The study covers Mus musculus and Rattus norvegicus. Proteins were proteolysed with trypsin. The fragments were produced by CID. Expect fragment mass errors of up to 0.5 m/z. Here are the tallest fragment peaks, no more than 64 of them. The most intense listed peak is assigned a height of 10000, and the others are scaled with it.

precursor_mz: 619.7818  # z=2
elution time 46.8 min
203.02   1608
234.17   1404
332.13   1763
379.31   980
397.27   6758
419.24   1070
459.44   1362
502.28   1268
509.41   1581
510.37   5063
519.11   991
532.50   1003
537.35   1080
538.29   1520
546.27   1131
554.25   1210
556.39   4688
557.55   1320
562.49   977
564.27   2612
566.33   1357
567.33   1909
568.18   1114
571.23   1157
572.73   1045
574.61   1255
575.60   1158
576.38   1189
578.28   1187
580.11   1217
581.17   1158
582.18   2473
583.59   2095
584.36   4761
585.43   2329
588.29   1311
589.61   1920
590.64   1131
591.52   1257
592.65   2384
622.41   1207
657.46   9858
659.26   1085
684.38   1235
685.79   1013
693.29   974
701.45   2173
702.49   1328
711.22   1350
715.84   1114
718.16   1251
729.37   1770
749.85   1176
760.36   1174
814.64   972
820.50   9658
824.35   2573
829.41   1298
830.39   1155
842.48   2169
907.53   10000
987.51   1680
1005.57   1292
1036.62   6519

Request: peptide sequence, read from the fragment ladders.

The precursor sits at m/z 619.7818 with charge 2+, so the neutral mass is 1237.549 Da.

y ions, from the C-terminus, starting at water plus a proton (19.018):
y2 234.17: +215.15 = a gap (could be K/Q + S, or N + T, in either order)
y3 397.27: +163.10 = Y
y4 510.37: +113.10 = L/I
y5 657.46: +147.09 = F
y6 820.50: +163.04 = Y
y7 907.53: +87.03 = S
y8 1036.62: +129.09 = E
From the last y ion to the whole peptide (MH+): 201.94 = a gap (could be A + M, or D + S, or T + T, in either order)

b series (read from the N-terminus; start 1.007, a proton):
b2 203.02: +202.01 = a gap (could be A + M, or D + S, or T + T, in either order)
b3 332.13: +129.11 = E
b4 419.24: +87.11 = S
b5 582.18: +162.94 = Y
b6 729.37: +147.19 = F
b7 842.48: +113.11 = L/I
b8 1005.57: +163.09 = Y
The last b ion falls 214.98 short of MH+ minus water, which corresponds to a gap (could be K/Q + S, or N + T, in either order)

These singly charged ions give only part of the sequence: <202.01>ESYFLY<215.15>. L is written for L/I.

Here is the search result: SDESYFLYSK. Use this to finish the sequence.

SD weighs 202.059, for the gap of 202.01.
SK weighs 215.127, for the gap of 215.15.
The peptide's calculated mass is 1237.550 Da.

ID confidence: 99%
Peak annotations:
203.02  b2
234.17  y2
332.13  b3
379.31  y3-18
397.27  y3
419.24  b4
510.37  y4
564.27  b5-18
576.38  y9^2+
582.18  b5
657.46  y5
729.37  b6
820.50  y6
824.35  b7-18
842.48  b7
907.53  y7
987.51  b8-18
1005.57  b8
1036.62  y8